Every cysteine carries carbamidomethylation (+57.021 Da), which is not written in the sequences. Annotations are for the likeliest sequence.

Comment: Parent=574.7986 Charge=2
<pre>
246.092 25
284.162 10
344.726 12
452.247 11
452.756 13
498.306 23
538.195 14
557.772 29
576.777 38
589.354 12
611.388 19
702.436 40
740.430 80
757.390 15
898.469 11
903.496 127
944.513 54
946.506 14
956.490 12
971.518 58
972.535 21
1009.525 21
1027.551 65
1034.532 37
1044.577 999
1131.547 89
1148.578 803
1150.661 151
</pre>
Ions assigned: 498.306 = y3 +HK(hib)K | 611.388 = y4 +L | 740.430 = y5 +E | 903.496 = y6 +Y | 452.247 = y6(2+) | 1034.532 = y7 +M | 246.092 = b2 +NM | 538.195 = b4 +YE | 1148.578 = parent
First choice: NMYELHK(hib)K, 0.35

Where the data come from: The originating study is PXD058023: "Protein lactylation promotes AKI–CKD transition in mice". Sampled organism(s): Mus musculus. Sample conditions: material: kidney. The proteins had been digested by trypsin. The instrument was timsTOF Pro. Where isotope peaks gave a fragment's charge, it was converted to its singly charged m/z.